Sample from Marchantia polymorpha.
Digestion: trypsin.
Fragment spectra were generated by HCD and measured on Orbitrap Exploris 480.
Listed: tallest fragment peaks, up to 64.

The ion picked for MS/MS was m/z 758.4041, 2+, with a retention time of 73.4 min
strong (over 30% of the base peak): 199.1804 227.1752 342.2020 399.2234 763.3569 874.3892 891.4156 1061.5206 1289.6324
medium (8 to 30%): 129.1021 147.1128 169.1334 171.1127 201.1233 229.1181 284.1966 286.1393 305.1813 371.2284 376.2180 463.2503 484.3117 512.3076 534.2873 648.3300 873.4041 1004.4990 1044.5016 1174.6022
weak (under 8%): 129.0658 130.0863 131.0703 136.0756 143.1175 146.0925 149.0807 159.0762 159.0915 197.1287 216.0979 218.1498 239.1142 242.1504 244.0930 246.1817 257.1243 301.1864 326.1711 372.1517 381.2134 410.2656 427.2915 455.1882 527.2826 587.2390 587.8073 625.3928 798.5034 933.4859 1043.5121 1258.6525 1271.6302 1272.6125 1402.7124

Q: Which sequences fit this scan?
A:
  ILDLGIQDNASASAK (99%)

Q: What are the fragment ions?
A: y(1)-18 129.1021, y(1)-17 130.0863, int. LG-28 143.1175, y(1) 147.1128, int. AS 159.0762, int. LG 171.1127, a(2) 199.1804, y(2)-17 201.1233, int. QD-28 216.0979, y(2) 218.1498, b(2) 227.1752, int. LD 229.1181, int. IQ 242.1504, int. QD 244.0930, int. LGI 284.1966, int. DLG 286.1393, y(3) 305.1813, b(3) 342.2020, y(4) 376.2180, int. LDLG 399.2234, y(5) 463.2503, a(5) 484.3117, b(5) 512.3076, y(6) 534.2873, y(12)(2+) 587.8073, b(6) 625.3928, y(7) 648.3300, y(8) 763.3569, y(9)-18 873.4041, y(9)-17 874.3892, y(9) 891.4156, y(10) 1004.4990, y(11)-18 1043.5121, y(11)-17 1044.5016, y(11) 1061.5206, y(12) 1174.6022, y(13)-18 1271.6302, y(13)-17 1272.6125, y(13) 1289.6324, y(14) 1402.7124

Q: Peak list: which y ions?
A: y1, y2, y3, y4, y5, y6, y7, y8, y9, y10, y11, y12, y13 and y14.

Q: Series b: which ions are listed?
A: b2, b3, b5 and b6.